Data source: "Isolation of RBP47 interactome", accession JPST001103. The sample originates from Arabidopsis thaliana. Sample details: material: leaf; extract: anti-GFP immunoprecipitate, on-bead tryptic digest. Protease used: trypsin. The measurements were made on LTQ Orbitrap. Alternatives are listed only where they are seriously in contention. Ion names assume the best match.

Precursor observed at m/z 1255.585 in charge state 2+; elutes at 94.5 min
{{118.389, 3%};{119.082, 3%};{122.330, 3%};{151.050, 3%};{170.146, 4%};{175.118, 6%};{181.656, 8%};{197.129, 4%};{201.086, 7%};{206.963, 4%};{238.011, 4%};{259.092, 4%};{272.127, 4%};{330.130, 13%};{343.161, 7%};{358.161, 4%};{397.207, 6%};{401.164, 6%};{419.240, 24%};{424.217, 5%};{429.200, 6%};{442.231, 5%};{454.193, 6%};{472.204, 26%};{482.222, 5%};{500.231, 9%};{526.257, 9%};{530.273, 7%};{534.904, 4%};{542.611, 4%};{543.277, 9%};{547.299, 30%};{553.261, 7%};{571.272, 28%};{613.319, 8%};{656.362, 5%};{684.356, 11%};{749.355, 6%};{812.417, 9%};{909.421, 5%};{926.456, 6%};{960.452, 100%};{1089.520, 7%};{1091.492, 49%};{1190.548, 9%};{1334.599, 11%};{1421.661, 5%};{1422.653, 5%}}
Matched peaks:
y(1): 175.118
y(3): 419.240
y(4): 547.299
y(6): 749.355
y(8): 960.452
y(9): 1091.492
b(4): 343.161
b(5): 472.204
b(6): 571.272
b(7): 684.356
b(8): 812.417
b(9): 926.456
b(10): 1089.520
y(4)-NH3: 530.273
b(5)-H2O: 454.193
b(6)-H2O: 553.261
a(6): 543.277
a(7): 656.362
int. AE: 201.086
int. EE: 259.092
int. AEE: 330.130
int. EEV: 358.161
int. AAEE: 401.164
int. AEEV: 429.200
Hits:
1) AAAEEVLQNYSGSVMPNSDQPFR, confident
Chemical formula: C107H164N30O38S; Share of listed intensity explained: 75%; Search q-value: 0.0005; Observed mass: 2509.155 Da; Residues the ladder does not order: A1-E4, S11-V14, P16-N17, S18-D19, P21-F22